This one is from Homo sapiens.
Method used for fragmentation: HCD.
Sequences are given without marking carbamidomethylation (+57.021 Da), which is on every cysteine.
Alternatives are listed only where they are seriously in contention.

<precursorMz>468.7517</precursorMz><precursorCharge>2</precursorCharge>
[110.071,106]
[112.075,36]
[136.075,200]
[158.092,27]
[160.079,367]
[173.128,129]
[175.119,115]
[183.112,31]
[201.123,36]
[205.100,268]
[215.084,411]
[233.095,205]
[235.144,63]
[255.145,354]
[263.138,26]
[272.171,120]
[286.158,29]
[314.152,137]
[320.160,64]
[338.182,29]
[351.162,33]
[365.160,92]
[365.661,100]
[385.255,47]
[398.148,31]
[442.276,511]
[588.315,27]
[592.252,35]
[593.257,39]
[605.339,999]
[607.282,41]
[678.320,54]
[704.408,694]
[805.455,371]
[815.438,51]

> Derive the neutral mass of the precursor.
The calculation (m/z − 1.00728) × 2 returns 935.489 Da.

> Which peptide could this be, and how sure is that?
{"MTVYGLPR": "99%"}

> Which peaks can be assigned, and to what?
136.08 [imm Y]; 158.09 [y1-NH3]; 173.13 [TV-CO internal]; 175.12 [y1]; 183.11 [TV-H2O internal]; 201.12 [TV internal]; 205.10 [a2]; 215.08 [b2-H2O]; 233.10 [b2]; 235.14 [VY-CO internal]; 255.15 [y2-NH3]; 263.14 [VY internal]; 272.17 [y2]; 314.15 [b3-H2O]; 320.16 [VYG internal]; 385.26 [y3]; 442.28 [y4]; 588.32 [y5-NH3]; 605.34 [y5]; 704.41 [y6]; 805.46 [y7]

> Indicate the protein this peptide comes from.
Calponin-1 (CNN1, P51911), residues 258 to 265.